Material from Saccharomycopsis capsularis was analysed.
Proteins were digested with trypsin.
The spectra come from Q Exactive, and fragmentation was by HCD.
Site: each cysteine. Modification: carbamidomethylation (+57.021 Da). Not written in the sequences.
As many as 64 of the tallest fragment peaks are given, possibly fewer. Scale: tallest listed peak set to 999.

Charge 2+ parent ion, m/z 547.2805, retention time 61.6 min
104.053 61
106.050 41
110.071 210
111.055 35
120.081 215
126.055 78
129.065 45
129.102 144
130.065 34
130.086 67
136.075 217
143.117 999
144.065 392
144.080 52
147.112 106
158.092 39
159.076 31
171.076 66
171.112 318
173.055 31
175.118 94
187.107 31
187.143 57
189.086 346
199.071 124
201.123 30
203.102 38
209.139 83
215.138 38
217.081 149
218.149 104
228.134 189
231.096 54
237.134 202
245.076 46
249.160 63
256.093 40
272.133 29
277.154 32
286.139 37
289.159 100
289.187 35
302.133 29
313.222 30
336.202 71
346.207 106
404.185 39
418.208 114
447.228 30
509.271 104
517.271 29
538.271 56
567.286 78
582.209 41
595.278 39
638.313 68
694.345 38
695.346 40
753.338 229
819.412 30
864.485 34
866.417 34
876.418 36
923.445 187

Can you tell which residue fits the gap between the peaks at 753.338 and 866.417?
The interval measures 113.079 and matches leucine or isoleucine (L/I), residue mass 113.084.

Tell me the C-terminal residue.
Lysine (K)

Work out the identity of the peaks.
147.11: y1 +K | 218.15: y2 +A | 289.19: y3 +A | 346.21: y4 +G | 509.27: y5 +Y | 638.31: y6 +E | 753.34: y7 +D | 866.42: y8 +L | 923.45: y9 +G | 171.11: b2 +GL | 228.13: b3 +G | 129.10: y1-H2O | 130.09: y1-NH3 | 201.12: y2-NH3 | 143.12: a2 | 538.27: precursor-H2O²⁺ | 129.07: int GA | 217.08: int DE-CO | 245.08: int DE | 286.14: int GLD | 136.08: Imm-Y

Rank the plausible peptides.
GLGLDEYGAAK
ID confidence: 0.99

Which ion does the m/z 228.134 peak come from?
The peak at m/z 228.134 belongs to b3, i.e. the first 3 residues (GLG), charge 1+.

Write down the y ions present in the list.
y1, y2, y3, y4, y5, y6, y7, y8 and y9.

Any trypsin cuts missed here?
The peptide contains none.

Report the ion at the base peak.
Peak at m/z 143.117, assigned a2: the first 2 residues (GL), charge 1+, minus CO.